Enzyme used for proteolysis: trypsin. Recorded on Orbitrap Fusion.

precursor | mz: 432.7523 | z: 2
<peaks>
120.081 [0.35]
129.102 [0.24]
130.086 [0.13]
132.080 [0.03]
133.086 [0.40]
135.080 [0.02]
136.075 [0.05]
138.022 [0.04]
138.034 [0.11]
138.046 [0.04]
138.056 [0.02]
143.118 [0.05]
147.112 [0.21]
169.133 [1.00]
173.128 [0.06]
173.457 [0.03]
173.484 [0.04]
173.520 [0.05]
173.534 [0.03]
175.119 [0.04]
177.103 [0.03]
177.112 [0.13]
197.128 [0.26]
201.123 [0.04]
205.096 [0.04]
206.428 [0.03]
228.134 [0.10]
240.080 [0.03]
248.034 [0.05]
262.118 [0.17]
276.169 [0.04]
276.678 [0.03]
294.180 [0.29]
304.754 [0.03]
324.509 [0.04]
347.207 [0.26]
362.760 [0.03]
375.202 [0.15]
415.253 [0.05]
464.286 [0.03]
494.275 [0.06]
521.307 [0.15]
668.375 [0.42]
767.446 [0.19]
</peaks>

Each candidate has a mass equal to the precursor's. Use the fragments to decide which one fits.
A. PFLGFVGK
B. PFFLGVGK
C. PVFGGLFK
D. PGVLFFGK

Candidate C: PVFGGLFK. The b and y ions that match come to 2 for A, 2 for B, 7 for C and 2 for D.

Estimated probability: 0.99
Peak assignments: 120.081 [immonium F], 129.102 [y1-H2O], 130.086 [y1-NH3], 147.112 [y1], 169.133 [a2], 177.103 [internal FG-CO], 197.128 [b2], 205.096 [internal FG], 228.134 [internal GGL], 262.118 [internal FGG], 276.169 [y2-H2O], 294.180 [y2], 375.202 [internal FGGL], 464.286 [y4], 521.307 [y5], 668.375 [y6], 767.446 [y7]